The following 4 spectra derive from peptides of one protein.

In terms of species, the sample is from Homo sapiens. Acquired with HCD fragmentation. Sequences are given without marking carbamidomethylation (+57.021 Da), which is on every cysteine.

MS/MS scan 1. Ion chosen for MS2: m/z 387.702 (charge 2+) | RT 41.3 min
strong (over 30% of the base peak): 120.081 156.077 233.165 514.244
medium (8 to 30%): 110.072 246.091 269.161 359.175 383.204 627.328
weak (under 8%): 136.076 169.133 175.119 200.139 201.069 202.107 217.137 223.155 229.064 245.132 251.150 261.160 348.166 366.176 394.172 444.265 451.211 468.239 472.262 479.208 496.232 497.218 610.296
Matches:
- FLMNLH	0.99
Fragment assignments:
  156.077 y1+
  269.161 y2+
  383.204 y3+
  514.244 y4+
  627.328 y5+
  261.160 b2+
  251.150 y2-H2O+
  366.176 y3-NH3+
  496.232 y4-H2O+
  497.218 y4-NH3+
  610.296 y5-NH3+
  233.165 a2+
  217.137 int. LM-CO
  245.132 int. LM
  246.091 int. MN
  359.175 int. LMN
  472.262 int. LMNL
  110.072 Imm-H
  120.081 Imm-F

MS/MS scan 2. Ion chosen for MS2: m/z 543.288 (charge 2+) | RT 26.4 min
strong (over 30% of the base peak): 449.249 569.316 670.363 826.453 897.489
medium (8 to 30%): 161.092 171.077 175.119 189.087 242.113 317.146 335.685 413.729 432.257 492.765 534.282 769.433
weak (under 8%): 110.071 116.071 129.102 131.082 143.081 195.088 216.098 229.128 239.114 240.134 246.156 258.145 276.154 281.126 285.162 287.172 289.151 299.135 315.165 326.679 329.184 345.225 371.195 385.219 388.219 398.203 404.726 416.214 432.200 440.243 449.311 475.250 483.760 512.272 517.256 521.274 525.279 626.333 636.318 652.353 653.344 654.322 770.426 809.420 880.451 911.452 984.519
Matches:
- TSAGVTHSVAR	0.99
Fragment assignments:
  175.119 y1+
  246.156 y2+
  345.225 y3+
  432.257 y4+
  569.316 y5+
  285.162 y5++
  670.363 y6+
  335.685 y6++
  769.433 y7+
  385.219 y7++
  826.453 y8+
  413.729 y8++
  897.489 y9+
  449.249 y9++
  984.519 y10+
  492.765 y10++
  189.087 b2+
  317.146 b4+
  416.214 b5+
  654.322 b7+
  911.452 b10+
  229.128 y2-NH3+
  276.154 y5-H2O++
  652.353 y6-H2O+
  326.679 y6-H2O++
  809.420 y8-NH3+
  404.726 y8-H2O++
  440.243 y9-H2O++
  483.760 y10-H2O++
  171.077 b2-H2O+
  242.113 b3-H2O+
  299.135 b4-H2O+
  398.203 b5-H2O+
  161.092 a2+
  289.151 a4+
  388.219 a5+
  534.282 p-H2O++
  216.098 int. SAG
  239.114 int. TH
  240.134 int. GVT-H2O
  258.145 int. GVT
  315.165 int. SAGV
  329.184 int. AGVT
  110.071 Imm-H

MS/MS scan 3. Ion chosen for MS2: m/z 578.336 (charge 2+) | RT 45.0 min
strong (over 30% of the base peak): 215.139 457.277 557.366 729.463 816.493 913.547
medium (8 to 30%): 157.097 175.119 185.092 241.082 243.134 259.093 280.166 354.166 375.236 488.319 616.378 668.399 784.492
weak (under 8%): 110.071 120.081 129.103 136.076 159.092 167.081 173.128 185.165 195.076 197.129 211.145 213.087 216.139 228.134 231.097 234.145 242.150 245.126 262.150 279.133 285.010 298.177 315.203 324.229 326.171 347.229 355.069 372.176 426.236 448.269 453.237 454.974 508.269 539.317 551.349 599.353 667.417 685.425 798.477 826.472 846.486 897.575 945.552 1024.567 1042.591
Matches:
- LEPSLQLLSR	0.90
Fragment assignments:
  175.119 y1+
  262.150 y2+
  375.236 y3+
  488.319 y4+
  616.378 y5+
  729.463 y6+
  816.493 y7+
  913.547 y8+
  457.277 y8++
  1042.591 y9+
  243.134 b2+
  245.126 y2-NH3+
  599.353 y5-NH3+
  798.477 y7-H2O+
  448.269 y8-H2O++
  215.139 a2+
  157.097 int. PS-CO
  167.081 int. PS-H2O
  185.092 int. PS
  242.150 int. LQ
  280.166 int. PSL-H2O
  298.177 int. PSL
  426.236 int. PSLQ
  539.317 int. PSLQL

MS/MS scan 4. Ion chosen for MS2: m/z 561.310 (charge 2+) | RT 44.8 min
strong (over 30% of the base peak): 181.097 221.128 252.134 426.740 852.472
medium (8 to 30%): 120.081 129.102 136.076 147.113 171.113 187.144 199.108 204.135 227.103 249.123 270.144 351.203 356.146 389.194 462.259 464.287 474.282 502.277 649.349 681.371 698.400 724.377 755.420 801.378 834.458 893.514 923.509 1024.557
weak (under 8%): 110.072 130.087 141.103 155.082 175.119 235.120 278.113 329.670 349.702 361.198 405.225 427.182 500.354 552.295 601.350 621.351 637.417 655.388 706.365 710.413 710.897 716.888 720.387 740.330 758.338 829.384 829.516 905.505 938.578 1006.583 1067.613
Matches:
- PTAPGPHLFGK	0.99
Fragment assignments:
  147.113 y1+
  204.135 y2+
  351.203 y3+
  464.287 y4+
  601.350 y5+
  698.400 y6+
  349.702 y6++
  755.420 y7+
  852.472 y8+
  426.740 y8++
  923.509 y9+
  462.259 y9++
  1024.557 y10+
  199.108 b2+
  270.144 b3+
  329.670 b7++
  129.102 y1-H2O+
  130.087 y1-NH3+
  681.371 y6-NH3+
  181.097 b2-H2O+
  252.134 b3-H2O+
  171.113 a2+
  155.082 int. PG
  235.120 int. PH
  389.194 int. PGPH
  405.225 int. GPHL
  502.277 int. PGPHL
  552.295 int. PHLFG
  649.349 int. PGPHLF
  110.072 Imm-H
  120.081 Imm-F

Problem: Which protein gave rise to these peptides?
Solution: Proto-oncogene Wnt-1 (WNT1, P04628).

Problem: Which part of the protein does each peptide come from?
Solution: LEPSLQLLSR (57-66), PTAPGPHLFGK (105-115), TSAGVTHSVAR (131-141), FLMNLH (196-201).

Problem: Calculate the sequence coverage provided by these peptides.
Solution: Sequence coverage: 38/370 residues, 10%.